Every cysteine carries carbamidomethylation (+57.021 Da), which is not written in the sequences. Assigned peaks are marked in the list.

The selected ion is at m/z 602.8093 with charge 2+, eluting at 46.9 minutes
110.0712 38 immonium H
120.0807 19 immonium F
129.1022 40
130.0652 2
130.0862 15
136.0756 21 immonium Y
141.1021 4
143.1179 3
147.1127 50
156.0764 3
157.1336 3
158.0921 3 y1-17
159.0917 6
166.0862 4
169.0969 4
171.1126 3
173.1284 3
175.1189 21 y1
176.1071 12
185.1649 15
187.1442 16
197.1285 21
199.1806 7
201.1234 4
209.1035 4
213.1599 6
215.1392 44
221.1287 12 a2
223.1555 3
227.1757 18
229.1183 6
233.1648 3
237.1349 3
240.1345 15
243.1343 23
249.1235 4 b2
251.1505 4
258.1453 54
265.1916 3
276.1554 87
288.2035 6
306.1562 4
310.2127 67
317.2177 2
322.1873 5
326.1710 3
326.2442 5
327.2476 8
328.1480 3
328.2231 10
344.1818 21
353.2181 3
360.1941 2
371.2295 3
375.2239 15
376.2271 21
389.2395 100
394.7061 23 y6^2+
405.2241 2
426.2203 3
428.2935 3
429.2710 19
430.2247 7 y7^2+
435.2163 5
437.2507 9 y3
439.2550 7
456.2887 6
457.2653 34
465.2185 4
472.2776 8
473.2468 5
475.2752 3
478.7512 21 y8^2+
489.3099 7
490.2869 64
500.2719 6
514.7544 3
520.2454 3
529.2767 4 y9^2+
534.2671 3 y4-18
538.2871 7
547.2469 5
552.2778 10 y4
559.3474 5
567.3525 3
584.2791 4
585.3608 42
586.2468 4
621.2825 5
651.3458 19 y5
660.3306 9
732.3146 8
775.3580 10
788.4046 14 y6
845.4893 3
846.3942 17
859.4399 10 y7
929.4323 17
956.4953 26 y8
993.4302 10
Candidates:
* FTPAHVDYVR | secure
Calculated mass: 1203.6037 Da
Error: +0.3 ppm
Intensity explained: 19%
Cleavages seen: 8 of 9
Order taken from the database: Y8-V9

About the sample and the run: Digestion of the proteins employed trypsin. Recorded with HCD fragmentation (instrument: Orbitrap Exploris 480).